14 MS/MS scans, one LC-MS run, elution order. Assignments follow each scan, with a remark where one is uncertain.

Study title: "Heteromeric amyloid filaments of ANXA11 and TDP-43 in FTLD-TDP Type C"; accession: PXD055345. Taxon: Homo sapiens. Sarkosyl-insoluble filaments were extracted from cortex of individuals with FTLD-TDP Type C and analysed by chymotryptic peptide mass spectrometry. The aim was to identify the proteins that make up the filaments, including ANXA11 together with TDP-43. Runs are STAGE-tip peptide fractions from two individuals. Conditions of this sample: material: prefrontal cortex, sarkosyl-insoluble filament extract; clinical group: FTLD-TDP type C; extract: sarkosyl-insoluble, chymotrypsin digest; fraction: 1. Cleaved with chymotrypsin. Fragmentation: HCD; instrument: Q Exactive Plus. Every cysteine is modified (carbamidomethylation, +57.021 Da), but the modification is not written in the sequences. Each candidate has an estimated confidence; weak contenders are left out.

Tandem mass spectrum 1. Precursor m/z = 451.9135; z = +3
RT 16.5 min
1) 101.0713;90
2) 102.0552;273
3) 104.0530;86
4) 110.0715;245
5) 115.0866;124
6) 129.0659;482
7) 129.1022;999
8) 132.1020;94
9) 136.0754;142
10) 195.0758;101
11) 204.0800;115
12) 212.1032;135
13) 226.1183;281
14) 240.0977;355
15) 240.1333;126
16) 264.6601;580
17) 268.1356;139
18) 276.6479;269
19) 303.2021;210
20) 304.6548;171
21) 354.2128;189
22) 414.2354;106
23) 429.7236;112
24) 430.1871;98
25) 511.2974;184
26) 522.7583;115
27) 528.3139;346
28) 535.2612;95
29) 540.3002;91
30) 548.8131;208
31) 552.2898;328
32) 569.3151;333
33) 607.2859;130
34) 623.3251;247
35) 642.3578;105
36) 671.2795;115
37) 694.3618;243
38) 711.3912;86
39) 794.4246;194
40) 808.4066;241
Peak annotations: 101.07 immonium Q; 102.06 a1; 212.10 internal-NP; 226.12 internal-PQ; 240.10 b2-18; 264.66 y5^2+; 276.65 b5-18^2+; 303.20 y3; 354.21 internal-PQK; 414.24 y4-17; 528.31 y5; 540.30 y11-17^2+; 548.81 y11^2+; 552.29 b5-18; 623.33 b6-18; 642.36 y6; 694.36 b7-18; 808.41 b8-18
Candidate: EQGVRAANPQKVG - 90%
Matched intensity: 50% | Backbone bonds with an ion: 4 of 12 | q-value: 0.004 | Precursor neutral mass: 1352.719 Da

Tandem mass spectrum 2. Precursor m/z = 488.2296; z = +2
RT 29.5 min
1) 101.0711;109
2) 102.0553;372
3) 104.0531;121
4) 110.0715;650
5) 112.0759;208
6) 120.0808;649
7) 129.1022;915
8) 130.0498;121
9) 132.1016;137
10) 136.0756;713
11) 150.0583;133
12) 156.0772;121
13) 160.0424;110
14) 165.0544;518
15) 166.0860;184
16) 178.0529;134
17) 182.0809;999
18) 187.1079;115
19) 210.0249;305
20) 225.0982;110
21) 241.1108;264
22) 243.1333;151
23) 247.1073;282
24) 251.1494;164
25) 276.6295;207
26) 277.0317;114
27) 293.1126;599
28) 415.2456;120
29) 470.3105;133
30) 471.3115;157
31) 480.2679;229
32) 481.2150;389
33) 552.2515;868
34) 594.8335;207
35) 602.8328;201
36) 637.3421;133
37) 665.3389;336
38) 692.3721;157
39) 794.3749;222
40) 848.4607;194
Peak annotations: 101.07 immonium Q; 102.06 immonium E; 110.07 immonium H; 136.08 immonium Y; 182.08 y1; 225.10 b2; 241.11 b4^2+; 243.13 internal-LE; 276.63 b5^2+; 293.11 y2-18; 481.22 b4; 552.25 b5; 637.34 a6; 665.34 b6; 794.37 b7
Candidate: HSQQALEY - 80%; something unlisted - 20%
Precursor neutral mass: 974.445 Da

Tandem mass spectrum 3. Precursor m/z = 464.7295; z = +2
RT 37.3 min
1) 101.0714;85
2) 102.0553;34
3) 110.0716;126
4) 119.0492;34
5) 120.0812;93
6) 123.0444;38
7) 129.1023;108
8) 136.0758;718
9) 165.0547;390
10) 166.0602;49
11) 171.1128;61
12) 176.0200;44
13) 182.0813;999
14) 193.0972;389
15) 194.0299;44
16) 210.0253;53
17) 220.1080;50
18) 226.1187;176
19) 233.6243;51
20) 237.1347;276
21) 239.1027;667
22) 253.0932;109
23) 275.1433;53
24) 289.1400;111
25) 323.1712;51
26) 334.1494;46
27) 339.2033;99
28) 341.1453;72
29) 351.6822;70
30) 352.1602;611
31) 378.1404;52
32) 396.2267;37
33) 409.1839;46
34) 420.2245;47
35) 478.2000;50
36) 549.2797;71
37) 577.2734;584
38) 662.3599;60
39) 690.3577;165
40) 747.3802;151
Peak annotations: 101.07 immonium Q; 110.07 immonium H; 136.08 immonium Y; 171.11 internal-LG; 182.08 y1; 226.12 internal-PQ; 237.13 b2; 239.10 y2; 253.09 internal-HD; 289.14 b5^2+; 334.15 b3-18; 339.20 internal-PQL; 341.15 internal-DPQ; 352.16 b3; 396.23 internal-PQLG; 549.28 a5; 577.27 b5; 662.36 a6; 690.36 b6; 747.38 b7
Candidate: VHDPQLGY - 85%; something unlisted - 15%
Matched intensity: 75% | Backbone bonds with an ion: 5 of 7 | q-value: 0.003 | Precursor neutral mass: 927.444 Da

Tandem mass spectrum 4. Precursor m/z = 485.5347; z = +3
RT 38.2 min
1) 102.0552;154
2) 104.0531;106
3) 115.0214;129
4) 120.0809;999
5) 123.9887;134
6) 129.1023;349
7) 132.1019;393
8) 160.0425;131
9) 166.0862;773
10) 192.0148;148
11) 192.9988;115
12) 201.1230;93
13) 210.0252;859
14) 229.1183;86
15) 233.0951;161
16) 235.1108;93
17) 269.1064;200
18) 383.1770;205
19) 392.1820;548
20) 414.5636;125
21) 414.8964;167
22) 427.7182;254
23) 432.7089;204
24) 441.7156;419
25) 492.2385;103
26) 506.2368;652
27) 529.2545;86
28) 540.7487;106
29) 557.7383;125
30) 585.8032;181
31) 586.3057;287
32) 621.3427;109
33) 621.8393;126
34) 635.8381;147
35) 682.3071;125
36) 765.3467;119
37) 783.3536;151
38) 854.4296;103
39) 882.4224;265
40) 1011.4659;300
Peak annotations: no assignments
Candidate: no reliable match
Precursor neutral mass: 1453.582 Da

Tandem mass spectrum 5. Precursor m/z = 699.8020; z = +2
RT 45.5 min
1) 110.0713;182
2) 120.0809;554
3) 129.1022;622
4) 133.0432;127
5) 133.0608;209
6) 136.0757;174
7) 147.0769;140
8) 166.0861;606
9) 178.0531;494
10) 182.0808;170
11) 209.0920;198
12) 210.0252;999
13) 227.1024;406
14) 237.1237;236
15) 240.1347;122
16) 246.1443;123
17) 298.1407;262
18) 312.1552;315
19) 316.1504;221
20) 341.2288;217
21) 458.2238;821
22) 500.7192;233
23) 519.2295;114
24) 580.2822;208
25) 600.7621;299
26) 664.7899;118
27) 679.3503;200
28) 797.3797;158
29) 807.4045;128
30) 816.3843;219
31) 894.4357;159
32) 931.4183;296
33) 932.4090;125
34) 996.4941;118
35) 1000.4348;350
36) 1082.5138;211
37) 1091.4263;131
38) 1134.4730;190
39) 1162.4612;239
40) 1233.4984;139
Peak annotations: no assignments
Candidate: no reliable match
Precursor neutral mass: 1397.589 Da

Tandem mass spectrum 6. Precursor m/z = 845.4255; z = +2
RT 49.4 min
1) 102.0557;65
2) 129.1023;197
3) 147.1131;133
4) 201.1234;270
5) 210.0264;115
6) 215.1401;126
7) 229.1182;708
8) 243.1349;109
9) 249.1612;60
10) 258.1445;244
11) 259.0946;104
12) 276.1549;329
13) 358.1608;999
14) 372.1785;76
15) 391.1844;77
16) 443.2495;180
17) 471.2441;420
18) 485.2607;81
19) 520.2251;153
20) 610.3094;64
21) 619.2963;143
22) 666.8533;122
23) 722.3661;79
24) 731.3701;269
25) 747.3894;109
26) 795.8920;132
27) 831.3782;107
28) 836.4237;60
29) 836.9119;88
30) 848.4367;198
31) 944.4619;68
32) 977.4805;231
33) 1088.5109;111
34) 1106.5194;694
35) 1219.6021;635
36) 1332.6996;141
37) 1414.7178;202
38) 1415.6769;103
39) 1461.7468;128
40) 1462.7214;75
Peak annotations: 102.06 immonium E; 201.12 a2; 215.14 internal-EL-28; 229.12 b2; 243.13 internal-EL; 258.14 internal-IGS; 358.16 b3; 443.25 a4; 471.24 b4; 610.31 y11^2+; 666.85 y12^2+; 722.37 y13-18^2+; 731.37 y13^2+; 836.42 precursor-18^2+; 836.91 precursor-17^2+; 1088.51 y10-18; 1106.52 y10; 1219.60 y11; 1332.70 y12; 1461.75 y13
Candidate: LDELICHIGSLASVY - 85%; something unlisted - 15%
Matched intensity: 67% | Backbone bonds with an ion: 4 of 14 | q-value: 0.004 | Precursor neutral mass: 1688.836 Da

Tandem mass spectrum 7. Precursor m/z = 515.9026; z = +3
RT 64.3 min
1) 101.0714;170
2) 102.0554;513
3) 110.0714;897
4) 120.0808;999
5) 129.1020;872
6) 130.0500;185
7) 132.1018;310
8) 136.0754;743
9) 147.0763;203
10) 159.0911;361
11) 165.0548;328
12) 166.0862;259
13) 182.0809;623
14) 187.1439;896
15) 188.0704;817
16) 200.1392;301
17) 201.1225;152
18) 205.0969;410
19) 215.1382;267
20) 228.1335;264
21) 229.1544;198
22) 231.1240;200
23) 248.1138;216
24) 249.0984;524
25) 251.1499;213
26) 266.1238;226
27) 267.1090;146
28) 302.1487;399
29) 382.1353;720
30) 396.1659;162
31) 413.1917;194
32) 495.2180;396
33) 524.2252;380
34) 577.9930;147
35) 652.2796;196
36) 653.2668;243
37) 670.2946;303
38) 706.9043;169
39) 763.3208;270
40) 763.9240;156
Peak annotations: 101.07 a1; 102.06 immonium E; 110.07 immonium H; 120.08 immonium F; 136.08 immonium Y; 182.08 y1; 201.12 internal-IS; 248.11 b2-18; 249.10 b2-17; 251.15 internal-HI; 266.12 b2; 267.11 internal-EH; 382.14 internal-DEH; 396.17 b3-17; 413.19 b3; 495.22 internal-LDEH; 524.23 b4-17; 652.28 b5-18; 653.27 b5-17; 670.29 b5; 763.32 y6
Candidate: QHFQELDEHISY - 90%
Matched intensity: 55% | Backbone bonds with an ion: 5 of 11 | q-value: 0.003 | Precursor neutral mass: 1544.686 Da

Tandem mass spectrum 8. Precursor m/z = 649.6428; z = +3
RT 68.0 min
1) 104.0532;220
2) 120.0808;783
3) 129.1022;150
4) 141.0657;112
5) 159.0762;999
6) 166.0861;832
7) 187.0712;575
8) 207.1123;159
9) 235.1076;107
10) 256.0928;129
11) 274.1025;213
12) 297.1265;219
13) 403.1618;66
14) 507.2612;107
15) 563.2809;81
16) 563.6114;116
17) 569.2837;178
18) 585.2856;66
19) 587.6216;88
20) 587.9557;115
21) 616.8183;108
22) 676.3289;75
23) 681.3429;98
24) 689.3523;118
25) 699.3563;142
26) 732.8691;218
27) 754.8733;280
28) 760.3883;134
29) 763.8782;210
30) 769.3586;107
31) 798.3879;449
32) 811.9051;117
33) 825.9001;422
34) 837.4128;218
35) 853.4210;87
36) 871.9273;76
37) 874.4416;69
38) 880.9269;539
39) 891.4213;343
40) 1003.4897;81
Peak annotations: 104.05 immonium M; 120.08 immonium F; 159.08 a2; 166.09 y1; 187.07 b2; 207.11 internal-SF-28; 235.11 internal-SF; 256.09 b3-18; 274.10 b3; 297.13 y2; 403.16 b4-18; 587.62 y14^3+; 587.96 y14^3+ isotope; 699.36 y11^2+; 754.87 y12-18^2+; 763.88 y12^2+; 769.36 b13^2+; 825.90 b14^2+; 837.41 y13^2+; 871.93 y14-18^2+; 880.93 y14^2+; 891.42 b15^2+
Candidate: DASFETKESRKEELMF - 90%
Matched intensity: 74% | Backbone bonds with an ion: 7 of 15 | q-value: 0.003 | Precursor neutral mass: 1945.907 Da

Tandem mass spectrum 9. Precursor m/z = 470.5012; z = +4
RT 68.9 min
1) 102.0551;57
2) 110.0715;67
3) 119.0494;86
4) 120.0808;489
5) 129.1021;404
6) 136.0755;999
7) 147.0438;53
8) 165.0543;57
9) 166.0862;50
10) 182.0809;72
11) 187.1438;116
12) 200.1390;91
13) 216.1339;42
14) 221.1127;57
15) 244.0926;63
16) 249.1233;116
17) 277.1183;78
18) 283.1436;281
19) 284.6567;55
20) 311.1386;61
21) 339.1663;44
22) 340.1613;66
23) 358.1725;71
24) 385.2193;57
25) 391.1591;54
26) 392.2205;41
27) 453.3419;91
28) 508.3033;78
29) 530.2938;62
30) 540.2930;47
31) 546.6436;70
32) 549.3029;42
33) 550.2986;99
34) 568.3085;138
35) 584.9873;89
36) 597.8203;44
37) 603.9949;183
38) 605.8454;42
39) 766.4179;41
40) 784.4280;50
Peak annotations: no assignments
Candidate: unassigned
Precursor neutral mass: 1877.976 Da

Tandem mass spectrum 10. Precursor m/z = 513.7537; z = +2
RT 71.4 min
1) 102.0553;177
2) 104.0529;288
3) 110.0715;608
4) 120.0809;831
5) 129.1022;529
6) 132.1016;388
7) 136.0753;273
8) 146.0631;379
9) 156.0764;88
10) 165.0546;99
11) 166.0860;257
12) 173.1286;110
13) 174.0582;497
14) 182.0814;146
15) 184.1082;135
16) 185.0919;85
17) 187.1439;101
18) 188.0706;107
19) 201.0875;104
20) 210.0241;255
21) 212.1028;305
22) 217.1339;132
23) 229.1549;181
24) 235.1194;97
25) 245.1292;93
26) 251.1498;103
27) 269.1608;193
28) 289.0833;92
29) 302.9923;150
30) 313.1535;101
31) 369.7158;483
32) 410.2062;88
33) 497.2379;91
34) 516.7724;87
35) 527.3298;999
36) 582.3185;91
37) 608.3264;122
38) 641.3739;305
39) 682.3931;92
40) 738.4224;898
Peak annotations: 104.05 immonium M; 132.10 y1; 146.06 a1; 174.06 b1; 184.11 internal-PN-28; 212.10 internal-PN; 289.08 b2; 369.72 y7^2+; 527.33 y5; 641.37 y6; 738.42 y7
Candidate: [Acetyl]-MDPNPRAAL - 90%
Matched intensity: 47% | Backbone bonds with an ion: 5 of 8 | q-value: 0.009 | Precursor neutral mass: 1025.493 Da

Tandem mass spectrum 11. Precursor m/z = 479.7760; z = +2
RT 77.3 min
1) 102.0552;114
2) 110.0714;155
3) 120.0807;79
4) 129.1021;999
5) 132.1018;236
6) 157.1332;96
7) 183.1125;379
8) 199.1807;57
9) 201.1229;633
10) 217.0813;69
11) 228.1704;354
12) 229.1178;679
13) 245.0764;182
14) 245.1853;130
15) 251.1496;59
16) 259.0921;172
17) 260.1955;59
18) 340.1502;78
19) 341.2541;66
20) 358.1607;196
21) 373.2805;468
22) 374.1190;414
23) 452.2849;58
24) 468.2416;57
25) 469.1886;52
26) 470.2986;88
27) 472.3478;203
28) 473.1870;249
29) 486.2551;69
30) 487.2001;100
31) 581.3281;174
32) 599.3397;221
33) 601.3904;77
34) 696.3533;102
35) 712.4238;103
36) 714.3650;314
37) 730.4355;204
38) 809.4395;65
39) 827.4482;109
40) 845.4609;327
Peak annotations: 102.06 immonium E; 132.10 y1; 201.12 a2; 217.08 internal-DE-28; 228.17 internal-VK; 229.12 b2; 245.08 internal-DE; 245.19 y2; 259.09 internal-EE; 340.15 b3-18; 341.25 internal-VKL; 358.16 b3; 373.28 y3; 374.12 internal-DEE; 469.19 b4-18; 470.30 internal-EVKL; 472.35 y4; 473.19 internal-DEEV; 486.26 internal-EEVK; 487.20 b4; 601.39 y5; 696.35 b6-18; 712.42 y6-18; 714.37 b6; 730.44 y6; 809.44 b7-18; 827.45 b7; 845.46 y7
Candidate: LDEEVKLI - 90%
Matched intensity: 71% | Backbone bonds with an ion: 7 of 7 | Precursor neutral mass: 957.537 Da

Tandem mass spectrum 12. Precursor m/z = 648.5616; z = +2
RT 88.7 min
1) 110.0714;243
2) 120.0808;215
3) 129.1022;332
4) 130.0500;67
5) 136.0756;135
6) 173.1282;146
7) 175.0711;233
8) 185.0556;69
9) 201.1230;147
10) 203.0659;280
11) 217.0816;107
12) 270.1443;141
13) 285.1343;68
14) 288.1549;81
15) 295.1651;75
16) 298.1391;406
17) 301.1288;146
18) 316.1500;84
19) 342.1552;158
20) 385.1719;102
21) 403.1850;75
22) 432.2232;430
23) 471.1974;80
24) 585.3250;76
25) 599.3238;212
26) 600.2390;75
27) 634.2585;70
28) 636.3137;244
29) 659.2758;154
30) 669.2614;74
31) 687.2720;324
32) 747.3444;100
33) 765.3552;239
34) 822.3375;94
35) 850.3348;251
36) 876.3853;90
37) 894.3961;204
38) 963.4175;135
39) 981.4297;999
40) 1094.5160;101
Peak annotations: no assignments
Candidate: unassigned
Precursor neutral mass: 1295.109 Da

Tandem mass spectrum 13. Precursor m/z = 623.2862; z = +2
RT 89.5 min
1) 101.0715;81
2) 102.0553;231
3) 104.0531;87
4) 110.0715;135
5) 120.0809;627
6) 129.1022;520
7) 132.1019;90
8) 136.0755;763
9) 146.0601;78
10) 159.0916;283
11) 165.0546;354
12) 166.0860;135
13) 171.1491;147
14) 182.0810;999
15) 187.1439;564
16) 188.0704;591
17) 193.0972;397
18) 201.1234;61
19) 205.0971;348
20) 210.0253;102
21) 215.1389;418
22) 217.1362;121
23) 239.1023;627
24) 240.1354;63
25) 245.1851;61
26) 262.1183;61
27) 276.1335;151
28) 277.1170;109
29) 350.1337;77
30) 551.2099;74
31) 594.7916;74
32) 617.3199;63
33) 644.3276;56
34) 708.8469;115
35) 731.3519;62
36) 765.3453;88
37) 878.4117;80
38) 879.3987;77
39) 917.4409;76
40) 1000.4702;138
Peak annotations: 102.06 immonium E; 120.08 immonium F; 136.08 immonium Y; 182.08 y1; 187.14 a2; 201.12 internal-LS; 215.14 b2; 239.10 y2; 262.12 internal-NF; 277.12 internal-FE; 350.13 y3-18; 617.32 b6; 731.35 b7; 878.41 b8
Candidate: TLLSSDNFEGY - 98%
Matched intensity: 52% | Backbone bonds with an ion: 6 of 10 | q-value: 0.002 | Precursor neutral mass: 1244.558 Da

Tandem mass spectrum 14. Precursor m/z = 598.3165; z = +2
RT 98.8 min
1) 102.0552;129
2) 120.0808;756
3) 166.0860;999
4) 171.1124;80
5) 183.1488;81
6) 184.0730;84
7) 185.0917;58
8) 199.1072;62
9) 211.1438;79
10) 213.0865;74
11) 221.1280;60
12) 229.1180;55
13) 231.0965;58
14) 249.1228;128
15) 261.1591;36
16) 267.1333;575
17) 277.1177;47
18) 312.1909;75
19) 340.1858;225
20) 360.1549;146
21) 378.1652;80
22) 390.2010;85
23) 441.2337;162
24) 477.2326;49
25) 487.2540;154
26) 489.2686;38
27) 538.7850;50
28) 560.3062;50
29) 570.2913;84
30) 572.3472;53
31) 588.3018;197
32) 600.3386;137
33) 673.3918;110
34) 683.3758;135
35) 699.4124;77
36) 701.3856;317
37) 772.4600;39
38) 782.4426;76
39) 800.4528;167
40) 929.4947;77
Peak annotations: 102.06 immonium E; 120.08 immonium F; 166.09 y1; 171.11 a2; 183.15 internal-PL-28; 199.11 b2; 211.14 internal-PL; 213.09 internal-ET-18; 229.12 internal-VE; 231.10 internal-ET; 249.12 y2-18; 261.16 internal-FL; 267.13 y2; 277.12 internal-EF; 312.19 b3; 340.19 internal-PLE; 378.17 y3-18; 390.20 internal-LEF; 441.23 b4; 477.23 y4-18; 487.25 internal-PLEF; 489.27 internal-EFLV; 560.31 a5; 570.29 b5-18; 588.30 b5; 600.34 internal-PLEFL; 673.39 a6; 683.38 b6-18; 701.39 b6; 772.46 a7; 782.44 b7-18; 800.45 b7; 929.49 b8
Candidate: TPLEFLVETF - 99%
Matched intensity: 91% | Backbone bonds with an ion: 8 of 9 | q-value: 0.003 | Precursor neutral mass: 1194.618 Da